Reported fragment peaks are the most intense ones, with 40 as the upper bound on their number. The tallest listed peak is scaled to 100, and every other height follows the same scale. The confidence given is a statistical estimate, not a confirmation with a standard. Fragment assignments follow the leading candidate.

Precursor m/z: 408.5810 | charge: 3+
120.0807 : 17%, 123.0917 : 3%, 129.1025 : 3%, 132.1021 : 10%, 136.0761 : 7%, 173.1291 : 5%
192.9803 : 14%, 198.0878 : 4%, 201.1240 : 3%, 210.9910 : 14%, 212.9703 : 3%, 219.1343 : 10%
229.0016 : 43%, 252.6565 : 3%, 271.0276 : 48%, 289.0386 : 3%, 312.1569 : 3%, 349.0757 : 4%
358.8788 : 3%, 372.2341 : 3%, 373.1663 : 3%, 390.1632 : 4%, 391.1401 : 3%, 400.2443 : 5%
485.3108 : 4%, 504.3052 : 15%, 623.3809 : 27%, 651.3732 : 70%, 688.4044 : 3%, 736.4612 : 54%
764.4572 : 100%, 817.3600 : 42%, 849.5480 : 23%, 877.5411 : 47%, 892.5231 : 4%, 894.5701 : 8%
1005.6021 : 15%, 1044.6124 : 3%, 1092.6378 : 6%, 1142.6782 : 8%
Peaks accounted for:
mz,ion
120.0807,Imm-F
132.1021,y1
201.1240,y2-H2O
219.1343,y2
252.6565,b4^2
504.3052,b4
623.3809,a5
651.3732,b5
736.4612,a6
764.4572,b6
849.5480,a7
877.5411,b7
1005.6021,b8
1092.6378,b9
Putative peptide: LPRHFIIQSL (99%)
Mods: none | Molecular formula: C58H94N16O13 | Monoisotopic mass: 1222.7186 Da | Intensity explained: 62% | Bonds covered: 6 of 9 | Measured neutral mass: 1222.721 Da | Stretches of unproven order: L1-H4

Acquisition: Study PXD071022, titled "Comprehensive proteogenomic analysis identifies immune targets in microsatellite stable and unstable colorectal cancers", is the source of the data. The sample was obtained from Homo sapiens. Sample details: material: primary tumor tissue (colon); clinical group: colorectal adenocarcinoma; extract: HLA class I peptides (W6/32 immunoprecipitation). These are peptides measured without any protease digest. The spectra were recorded on Orbitrap Ascend.